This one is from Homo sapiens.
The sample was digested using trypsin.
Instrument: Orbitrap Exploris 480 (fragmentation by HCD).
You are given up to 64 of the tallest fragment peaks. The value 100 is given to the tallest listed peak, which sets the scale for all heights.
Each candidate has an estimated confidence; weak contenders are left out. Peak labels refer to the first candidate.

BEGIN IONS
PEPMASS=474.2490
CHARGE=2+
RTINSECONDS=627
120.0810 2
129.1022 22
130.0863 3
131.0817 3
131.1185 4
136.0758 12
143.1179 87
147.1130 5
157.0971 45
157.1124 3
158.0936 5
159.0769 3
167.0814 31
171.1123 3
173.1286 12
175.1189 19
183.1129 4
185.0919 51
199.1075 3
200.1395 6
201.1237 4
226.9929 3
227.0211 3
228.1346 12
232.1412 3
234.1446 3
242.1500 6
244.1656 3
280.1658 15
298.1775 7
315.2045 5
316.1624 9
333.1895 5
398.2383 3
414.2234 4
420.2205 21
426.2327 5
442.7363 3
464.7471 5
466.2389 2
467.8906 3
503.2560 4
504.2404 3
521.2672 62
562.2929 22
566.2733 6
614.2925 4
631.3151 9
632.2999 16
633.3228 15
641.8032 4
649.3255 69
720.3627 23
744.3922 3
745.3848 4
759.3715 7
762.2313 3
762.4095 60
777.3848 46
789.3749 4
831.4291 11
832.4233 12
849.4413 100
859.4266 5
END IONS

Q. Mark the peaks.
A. a2 143.1179, y1-NH3 158.0936, b2 171.1123, y1 175.1189, a3 200.1395, b3 228.1346, y2 232.1412, y6 562.2929, y7 633.3228, y8 720.3627, y9-H2O 759.3715, y9 777.3848

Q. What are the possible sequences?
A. GLGSASGSVGR (0.90)
Likely interfering peptide: PSLQTSSAR, charge 2, m/z 473.75; its peaks: b2 185.0919, b3 298.1775, y3 333.1895, y4 420.2205, b4 426.2327, y5 521.2672, y6 649.3255, y7 762.4095, y8 849.4413